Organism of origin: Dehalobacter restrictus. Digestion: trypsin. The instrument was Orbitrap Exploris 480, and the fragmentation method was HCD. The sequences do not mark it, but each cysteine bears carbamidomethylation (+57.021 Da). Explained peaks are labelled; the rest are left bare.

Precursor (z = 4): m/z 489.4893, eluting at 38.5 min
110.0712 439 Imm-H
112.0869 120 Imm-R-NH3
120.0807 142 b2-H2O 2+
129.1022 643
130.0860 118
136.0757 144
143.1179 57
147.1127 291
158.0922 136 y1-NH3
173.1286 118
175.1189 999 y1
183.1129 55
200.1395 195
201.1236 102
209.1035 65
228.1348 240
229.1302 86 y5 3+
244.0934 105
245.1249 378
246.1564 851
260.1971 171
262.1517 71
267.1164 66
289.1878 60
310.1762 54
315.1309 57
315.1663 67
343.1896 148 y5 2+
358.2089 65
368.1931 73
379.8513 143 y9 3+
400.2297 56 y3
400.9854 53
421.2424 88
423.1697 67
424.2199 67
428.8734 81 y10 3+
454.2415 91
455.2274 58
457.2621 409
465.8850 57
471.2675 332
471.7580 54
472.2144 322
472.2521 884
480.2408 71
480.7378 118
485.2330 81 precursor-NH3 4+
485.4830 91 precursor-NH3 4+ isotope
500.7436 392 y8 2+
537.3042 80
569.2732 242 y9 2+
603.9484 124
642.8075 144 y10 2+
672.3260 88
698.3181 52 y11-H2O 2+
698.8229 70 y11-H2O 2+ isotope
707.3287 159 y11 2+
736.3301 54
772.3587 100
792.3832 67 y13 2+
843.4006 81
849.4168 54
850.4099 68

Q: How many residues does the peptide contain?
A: A total of 16 residues.

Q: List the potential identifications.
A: KQDGIEFHGEEERPQR - near certain, 99%

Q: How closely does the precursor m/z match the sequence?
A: Since the calculated m/z is 489.4896, the error works out to -0.6 ppm.

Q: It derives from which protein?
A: AsnC family transcriptional regulator (GQ588_09330, A0A857DJD6), residues 145 to 160.

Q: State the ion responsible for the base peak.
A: For m/z 175.1189, the assignment is y1: the last residue (R), charge 1+.